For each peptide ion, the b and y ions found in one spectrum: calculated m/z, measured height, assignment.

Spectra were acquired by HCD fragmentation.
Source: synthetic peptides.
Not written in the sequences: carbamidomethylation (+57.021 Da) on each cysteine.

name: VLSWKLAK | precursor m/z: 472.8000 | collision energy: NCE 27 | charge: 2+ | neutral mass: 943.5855
#|mass/charge|I|annotation
1|147.113|50|y1+
2|213.160|230|b2+
3|218.150|30|y2+
4|300.192|30|b3+
5|331.234|30|y3+
6|366.724|130|y6++
7|423.266|220|y7++
8|459.329|30|y4+
9|645.408|80|y5+
10|727.450|20|b6+
11|732.440|999|y6+
12|798.487|40|b7+
13|845.524|180|y7+
//

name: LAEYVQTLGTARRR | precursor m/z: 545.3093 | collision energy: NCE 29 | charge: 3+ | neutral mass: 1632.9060
#|mass/charge|I|annotation
1|175.119|130|y1+
2|185.128|390|b2+
3|314.171|170|b3+
4|358.717|40|y6++
5|415.259|40|y7++
6|465.783|150|y8++
7|477.234|40|b4+
8|529.812|490|y9++
9|579.347|509|y10++
10|660.878|659|y11++
11|725.400|999|y12++
12|760.918|549|y13++
//

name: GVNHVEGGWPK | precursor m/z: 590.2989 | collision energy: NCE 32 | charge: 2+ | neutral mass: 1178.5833
#|mass/charge|I|annotation
1|147.113|190|y1+
2|157.097|120|b2+
3|244.166|999|y2+
4|271.140|20|b3+
5|408.199|150|b4+
6|430.245|30|y3+
7|455.233|240|y8++
8|507.267|170|b5+
9|512.254|320|y9++
10|544.288|110|y5+
11|561.788|40|y10++
12|636.310|90|b6+
13|673.330|250|y6+
14|693.331|40|b7+
15|750.353|180|b8+
16|772.399|320|y7+
17|909.458|170|y8+
18|936.432|390|b9+
19|1023.501|90|y9+
//

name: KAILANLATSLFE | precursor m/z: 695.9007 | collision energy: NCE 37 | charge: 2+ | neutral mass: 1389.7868
#|mass/charge|I|annotation
1|148.060|490|y1+
2|200.139|40|b2+
3|295.129|999|y2+
4|313.223|140|b3+
5|362.739|100|b7++
6|398.258|50|b8++
7|426.307|110|b4+
8|497.345|180|b5+
9|611.388|240|b6+
10|724.472|320|b7+
11|795.509|200|b8+
12|896.556|70|b9+
13|983.588|230|b10+
14|1096.672|110|b11+
//

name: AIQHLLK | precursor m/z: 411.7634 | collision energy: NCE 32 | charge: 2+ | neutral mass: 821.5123
#|mass/charge|I|annotation
1|147.113|749|y1+
2|185.128|413|b2+
3|255.674|22|y4++
4|260.197|402|y2+
5|313.187|87|b3+
6|319.703|65|y5++
7|373.281|434|y3+
8|376.245|261|y6++
9|450.246|348|b4+
10|510.340|684|y4+
11|563.330|380|b5+
12|638.398|999|y5+
13|676.414|98|b6+
14|751.482|141|y6+
//

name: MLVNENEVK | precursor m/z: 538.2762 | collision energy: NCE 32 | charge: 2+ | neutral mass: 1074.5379
#|mass/charge|I|annotation
1|147.113|180|y1+
2|245.132|559|b2+
3|246.181|110|y2+
4|344.200|40|b3+
5|375.224|40|y3+
6|489.267|120|y4+
7|618.309|120|y5+
8|732.352|629|y6+
9|831.421|999|y7+
10|944.505|270|y8+
//